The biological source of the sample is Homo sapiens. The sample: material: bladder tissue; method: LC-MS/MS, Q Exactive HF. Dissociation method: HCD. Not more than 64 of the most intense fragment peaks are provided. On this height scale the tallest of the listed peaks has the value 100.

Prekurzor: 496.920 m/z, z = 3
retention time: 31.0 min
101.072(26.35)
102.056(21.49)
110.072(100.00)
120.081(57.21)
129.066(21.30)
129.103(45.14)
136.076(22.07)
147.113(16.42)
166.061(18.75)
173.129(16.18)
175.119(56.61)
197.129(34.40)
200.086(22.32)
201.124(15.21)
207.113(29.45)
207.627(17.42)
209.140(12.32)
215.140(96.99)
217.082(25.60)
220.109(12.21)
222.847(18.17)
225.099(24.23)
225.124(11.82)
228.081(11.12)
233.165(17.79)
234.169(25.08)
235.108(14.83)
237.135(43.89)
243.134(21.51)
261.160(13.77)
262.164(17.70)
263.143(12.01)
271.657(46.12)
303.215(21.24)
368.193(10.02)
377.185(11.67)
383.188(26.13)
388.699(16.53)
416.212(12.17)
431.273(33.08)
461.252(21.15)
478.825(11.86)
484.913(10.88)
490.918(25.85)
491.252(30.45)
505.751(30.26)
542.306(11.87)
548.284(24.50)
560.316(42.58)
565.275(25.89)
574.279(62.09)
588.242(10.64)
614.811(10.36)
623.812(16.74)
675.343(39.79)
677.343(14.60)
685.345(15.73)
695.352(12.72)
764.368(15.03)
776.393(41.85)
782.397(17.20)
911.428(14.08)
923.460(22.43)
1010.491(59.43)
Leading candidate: EIVHSFTDEQKR (secure, 99%)
Modified residues: none; Molecular formula: C64H101N19O22; Share of listed intensity explained: 73%; Source protein: Ubiquitin-protein ligase E3A (UBE3A, Q05086); Location: 792-803; Protein's organism: Homo sapiens
What each peak is: immonium Q (101.072); a1 (102.056); immonium H (110.072); immonium F (120.081); y1 (175.119); internal-SF-CO (207.113); y3-NH3++ (207.627); internal-VH-CO (209.140); a2 (215.140); internal-TD (217.082); internal-HS (225.099); b2-H2O (225.124); internal-SF (235.108); internal-VH (237.135); b2 (243.134); y4-H2O++ (271.657); y2 (303.215); y9+++ (383.188); y6++ (388.699); y10+++ (416.212); y3 (431.273); b4-H2O (461.252); precursor-H2O+++ (490.918); precursor-H2O+++ isotope (491.252); y8++ (505.751); y4-H2O (542.306); b5-H2O (548.284); y4 (560.316); y9-H2O++ (565.275); y9++ (574.279); y10-H2O++ (614.811); y10++ (623.812); y5 (675.343); b6-H2O (695.352); y6 (776.393); b8-H2O (911.428); y7 (923.460); y8 (1010.491)